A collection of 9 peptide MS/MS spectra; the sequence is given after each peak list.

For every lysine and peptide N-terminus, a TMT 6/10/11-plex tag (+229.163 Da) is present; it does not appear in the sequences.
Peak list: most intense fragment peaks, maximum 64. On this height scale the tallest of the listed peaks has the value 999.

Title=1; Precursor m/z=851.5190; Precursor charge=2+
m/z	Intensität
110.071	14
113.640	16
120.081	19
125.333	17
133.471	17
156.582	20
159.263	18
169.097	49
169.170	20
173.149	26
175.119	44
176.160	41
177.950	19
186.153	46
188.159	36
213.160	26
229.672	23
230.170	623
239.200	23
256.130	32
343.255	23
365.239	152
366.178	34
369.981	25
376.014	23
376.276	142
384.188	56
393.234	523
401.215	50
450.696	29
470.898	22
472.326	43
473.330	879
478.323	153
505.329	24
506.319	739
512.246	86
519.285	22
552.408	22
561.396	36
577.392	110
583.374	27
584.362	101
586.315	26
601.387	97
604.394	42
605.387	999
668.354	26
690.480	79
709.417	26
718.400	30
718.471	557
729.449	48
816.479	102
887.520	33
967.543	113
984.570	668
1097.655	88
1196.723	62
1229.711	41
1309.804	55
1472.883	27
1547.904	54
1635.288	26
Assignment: YIVIPASQQPK
How sure: high, 99%
Formula: C74[13C]8H134N16[15N]2O20; Bond coverage: 10 of 10; Measured neutral mass: 1701.023 Da; Order not fixed by the main ion series: none
Annotation:
- 376.276: y1
- 473.330: y2
- 601.387: y3
- 729.449: y4
- 816.479: y5
- 887.520: y6
- 984.570: y7
- 1097.655: y8
- 1196.723: y9
- 1309.804: y10
- 393.234: b1
- 506.319: b2
- 605.387: b3
- 718.471: b4
- 1229.711: b9
- 583.374: y3-H2O
- 584.362: y3-NH3
- 967.543: y7-NH3
- 365.239: a1
- 478.323: a2
- 577.392: a3
- 690.480: a4
- 169.097: int. PA
- 213.160: int. IV
- 256.130: int. PAS
- 384.188: int. PASQ
- 512.246: int. PASQQ
- 230.170: whole tag

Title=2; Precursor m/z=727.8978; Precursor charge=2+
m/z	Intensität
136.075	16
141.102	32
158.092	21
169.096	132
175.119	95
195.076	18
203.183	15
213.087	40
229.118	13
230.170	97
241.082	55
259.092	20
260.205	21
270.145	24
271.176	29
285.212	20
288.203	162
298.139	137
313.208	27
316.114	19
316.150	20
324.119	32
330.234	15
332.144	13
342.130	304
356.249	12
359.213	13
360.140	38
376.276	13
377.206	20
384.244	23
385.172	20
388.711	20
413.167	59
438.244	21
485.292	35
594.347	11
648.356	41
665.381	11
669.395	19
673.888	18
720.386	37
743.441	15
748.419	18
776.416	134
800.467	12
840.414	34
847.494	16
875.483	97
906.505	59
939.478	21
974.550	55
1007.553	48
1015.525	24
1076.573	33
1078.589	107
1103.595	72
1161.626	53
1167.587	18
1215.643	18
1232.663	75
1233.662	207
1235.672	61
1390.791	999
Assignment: M(ox)ATYQVVELR
How sure: high, 99%
Formula: C61[13C]4H108N15[15N]O19S; Bond coverage: 8 of 9; Measured neutral mass: 1453.781 Da; Order not fixed by the main ion series: V7-E8
Annotation:
- 175.119: y1
- 288.203: y2
- 743.441: y6
- 906.505: y7
- 1007.553: y8
- 1078.589: y9
- 377.206: b1
- 840.414: b5
- 939.478: b6
- 1167.587: b8
- 158.092: y1-NH3
- 271.176: y2-NH3
- 384.244: b2-CH4SO
- 485.292: b3-CH4SO
- 648.356: b4-CH4SO
- 776.416: b5-CH4SO
- 875.483: b6-CH4SO
- 974.550: b7-CH4SO
- 1103.595: b8-CH4SO
- 136.075: immonium Y
- 230.170: whole tag

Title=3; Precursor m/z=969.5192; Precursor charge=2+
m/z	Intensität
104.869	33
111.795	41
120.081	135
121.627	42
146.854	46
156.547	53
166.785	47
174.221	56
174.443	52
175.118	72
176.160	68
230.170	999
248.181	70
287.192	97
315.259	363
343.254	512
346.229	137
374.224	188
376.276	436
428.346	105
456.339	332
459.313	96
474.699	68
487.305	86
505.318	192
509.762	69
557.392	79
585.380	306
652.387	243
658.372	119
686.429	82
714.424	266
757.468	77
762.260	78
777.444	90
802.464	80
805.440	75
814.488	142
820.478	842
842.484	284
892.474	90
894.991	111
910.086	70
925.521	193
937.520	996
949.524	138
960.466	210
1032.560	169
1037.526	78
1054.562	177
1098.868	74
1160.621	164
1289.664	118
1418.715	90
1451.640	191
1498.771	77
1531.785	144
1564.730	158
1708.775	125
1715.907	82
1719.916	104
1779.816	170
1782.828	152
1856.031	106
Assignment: IIEEQM(ox)EPAFEK
How sure: high, 99%
Formula: C81[13C]8H142N16[15N]2O27S; Bond coverage: 10 of 11; Measured neutral mass: 1937.024 Da; Order not fixed by the main ion series: P8-A9
Annotation:
- 376.276: y1
- 505.318: y2
- 652.387: y3
- 820.478: y5
- 949.524: y6
- 343.254: b1
- 456.339: b2
- 585.380: b3
- 714.424: b4
- 842.484: b5
- 487.305: y2-H2O
- 802.464: y5-H2O
- 1032.560: y7-CH4SO
- 1160.621: y8-CH4SO
- 1289.664: y9-CH4SO
- 1531.785: y11-CH4SO
- 925.521: b6-CH4SO
- 1054.562: b7-CH4SO
- 1498.771: b11-CH4SO
- 315.259: a1
- 428.346: a2
- 557.392: a3
- 686.429: a4
- 814.488: a5
- 937.520: prec-CH4SO 2+
- 120.081: immonium F
- 230.170: whole tag

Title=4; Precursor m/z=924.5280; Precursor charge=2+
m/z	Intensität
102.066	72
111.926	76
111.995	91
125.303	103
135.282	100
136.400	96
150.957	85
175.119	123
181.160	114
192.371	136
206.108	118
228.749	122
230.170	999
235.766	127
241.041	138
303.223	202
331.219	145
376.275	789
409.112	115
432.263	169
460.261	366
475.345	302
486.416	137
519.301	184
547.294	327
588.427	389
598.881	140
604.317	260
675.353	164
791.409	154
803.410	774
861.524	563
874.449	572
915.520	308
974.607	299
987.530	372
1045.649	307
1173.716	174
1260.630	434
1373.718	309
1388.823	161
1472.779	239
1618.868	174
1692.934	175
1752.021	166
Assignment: TESGAQALGSELVK
How sure: high, 99%
Formula: C74[13C]8H140N18[15N]2O27; Bond coverage: 11 of 13; Measured neutral mass: 1847.041 Da; Order not fixed by the main ion series: G9-E11
Annotation:
- 376.275: y1
- 475.345: y2
- 588.427: y3
- 861.524: y6
- 974.607: y7
- 1045.649: y8
- 1173.716: y9
- 331.219: b1
- 460.261: b2
- 547.294: b3
- 604.317: b4
- 675.353: b5
- 803.410: b6
- 874.449: b7
- 987.530: b8
- 1260.630: b11
- 1373.718: b12
- 1472.779: b13
- 303.223: a1
- 432.263: a2
- 519.301: a3
- 915.520: prec-H2O 2+
- 230.170: whole tag

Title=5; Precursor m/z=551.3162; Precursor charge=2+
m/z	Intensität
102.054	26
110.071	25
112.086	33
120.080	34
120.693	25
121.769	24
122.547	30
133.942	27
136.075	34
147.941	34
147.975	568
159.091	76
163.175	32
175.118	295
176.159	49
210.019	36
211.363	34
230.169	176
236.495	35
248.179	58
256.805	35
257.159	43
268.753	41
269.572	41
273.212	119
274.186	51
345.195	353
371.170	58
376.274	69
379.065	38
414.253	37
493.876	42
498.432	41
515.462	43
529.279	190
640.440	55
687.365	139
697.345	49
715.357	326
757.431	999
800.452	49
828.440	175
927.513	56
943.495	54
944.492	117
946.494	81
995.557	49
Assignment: DPSWIVR
How sure: fairly high, 95%
Formula: C48[13C]4H81N12[15N]O13; Bond coverage: 5 of 6; Measured neutral mass: 1100.618 Da; Order not fixed by the main ion series: P2-S3
Annotation:
- 175.118: y1
- 274.186: y2
- 757.431: y6
- 345.195: b1
- 529.279: b3
- 715.357: b4
- 828.440: b5
- 927.513: b6
- 257.159: y2-NH3
- 697.345: b4-H2O
- 414.253: a2
- 687.365: a4
- 371.170: int. PSW
- 112.086: immonium R-NH3
- 159.091: immonium W
- 230.169: whole tag

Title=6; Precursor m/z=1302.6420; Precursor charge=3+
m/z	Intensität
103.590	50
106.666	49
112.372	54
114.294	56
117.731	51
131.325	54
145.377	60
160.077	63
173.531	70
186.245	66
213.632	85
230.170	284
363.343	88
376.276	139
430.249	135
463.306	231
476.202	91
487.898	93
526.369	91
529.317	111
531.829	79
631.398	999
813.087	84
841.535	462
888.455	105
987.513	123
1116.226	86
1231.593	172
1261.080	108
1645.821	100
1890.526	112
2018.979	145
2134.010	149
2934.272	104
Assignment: AEVTEEVEDGKEEDDEEETENSLPIPASK
How sure: fairly high, 90%
Formula: C156[13C]12H268N35[15N]3O67; Bond coverage: 12 of 28; Measured neutral mass: 3904.904 Da; Order not fixed by the main ion series: A1-E2, T4-E6, E8-D9, G10-D14, T19-L23, P24-I25, P26-A27
Annotation:
- 376.276: y1
- 463.306: y2
- 631.398: y4
- 841.535: y6
- 430.249: b2
- 529.317: b3
- 888.455: b6
- 987.513: b7
- 1231.593: b9
- 2018.979: b14
- 2134.010: b15
- 1261.080: b18 2+
- 2934.272: b22-H2O
- 230.170: whole tag

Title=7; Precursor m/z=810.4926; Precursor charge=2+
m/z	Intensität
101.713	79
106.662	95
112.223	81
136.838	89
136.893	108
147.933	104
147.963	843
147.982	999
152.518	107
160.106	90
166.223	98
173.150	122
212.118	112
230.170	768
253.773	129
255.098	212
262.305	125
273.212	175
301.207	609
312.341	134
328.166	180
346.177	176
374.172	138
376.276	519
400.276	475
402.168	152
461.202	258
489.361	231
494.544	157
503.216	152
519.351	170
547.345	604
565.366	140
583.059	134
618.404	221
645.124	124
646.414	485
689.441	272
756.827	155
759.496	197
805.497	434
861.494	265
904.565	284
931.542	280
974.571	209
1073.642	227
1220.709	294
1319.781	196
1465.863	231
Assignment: AVFVLGDAELK
How sure: high, 99%
Formula: C70[13C]8H128N14[15N]2O20; Bond coverage: 9 of 10; Measured neutral mass: 1618.971 Da; Order not fixed by the main ion series: G6-D7
Annotation:
- 376.276: y1
- 489.361: y2
- 618.404: y3
- 689.441: y4
- 861.494: y6
- 974.571: y7
- 1073.642: y8
- 1220.709: y9
- 1319.781: y10
- 301.207: b1
- 400.276: b2
- 547.345: b3
- 646.414: b4
- 759.496: b5
- 931.542: b7
- 273.212: a1
- 519.351: a3
- 230.170: whole tag

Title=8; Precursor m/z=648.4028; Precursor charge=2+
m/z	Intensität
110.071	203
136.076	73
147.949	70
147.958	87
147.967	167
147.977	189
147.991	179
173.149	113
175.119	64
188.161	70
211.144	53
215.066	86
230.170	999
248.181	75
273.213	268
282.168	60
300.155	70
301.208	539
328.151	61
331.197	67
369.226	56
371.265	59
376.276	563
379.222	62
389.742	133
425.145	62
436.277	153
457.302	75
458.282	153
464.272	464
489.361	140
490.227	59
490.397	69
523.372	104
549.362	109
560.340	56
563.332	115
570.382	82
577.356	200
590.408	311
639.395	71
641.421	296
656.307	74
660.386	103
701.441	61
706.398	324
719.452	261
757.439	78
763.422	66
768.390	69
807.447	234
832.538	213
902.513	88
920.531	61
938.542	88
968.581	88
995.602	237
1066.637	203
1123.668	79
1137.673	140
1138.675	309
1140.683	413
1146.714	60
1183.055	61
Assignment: AYLETLK
How sure: high, 99%
Formula: C55[13C]8H104N10[15N]2O16; Bond coverage: 6 of 6; Measured neutral mass: 1294.791 Da; Order not fixed by the main ion series: none
Annotation:
- 376.276: y1
- 489.361: y2
- 590.408: y3
- 719.452: y4
- 832.538: y5
- 995.602: y6
- 301.208: b1
- 464.272: b2
- 577.356: b3
- 706.398: b4
- 807.447: b5
- 920.531: b6
- 701.441: y4-H2O
- 902.513: b6-H2O
- 273.213: a1
- 436.277: a2
- 549.362: a3
- 639.395: prec-H2O 2+
- 136.076: immonium Y
- 230.170: whole tag

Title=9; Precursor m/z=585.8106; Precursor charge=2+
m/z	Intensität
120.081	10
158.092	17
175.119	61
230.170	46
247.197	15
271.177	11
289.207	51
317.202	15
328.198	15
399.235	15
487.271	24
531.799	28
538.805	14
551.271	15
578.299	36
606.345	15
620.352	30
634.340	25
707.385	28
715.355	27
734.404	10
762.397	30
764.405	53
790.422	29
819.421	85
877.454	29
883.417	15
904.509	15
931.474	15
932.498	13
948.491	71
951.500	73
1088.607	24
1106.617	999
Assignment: SM(ox)SFQGIR
How sure: fairly high, 90%
Formula: C47[13C]4H84N13[15N]O15S; Bond coverage: 5 of 7; Measured neutral mass: 1169.607 Da; Order not fixed by the main ion series: F4-G6
Annotation:
- 175.119: y1
- 620.352: y5
- 707.385: y6
- 317.202: b1
- 551.271: b3
- 883.417: b6
- 158.092: y1-NH3
- 271.177: y2-NH3
- 328.198: y3-NH3
- 790.422: y7-CH4SO
- 487.271: b3-CH4SO
- 634.340: b4-CH4SO
- 762.397: b5-CH4SO
- 819.421: b6-CH4SO
- 932.498: b7-CH4SO
- 289.207: a1
- 120.081: immonium F
- 230.170: whole tag

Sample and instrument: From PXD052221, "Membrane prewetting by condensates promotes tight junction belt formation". The sample analysed here came from Canis lupus familiaris. Digest: trypsin. These spectra were measured on Orbitrap Fusion Lumos.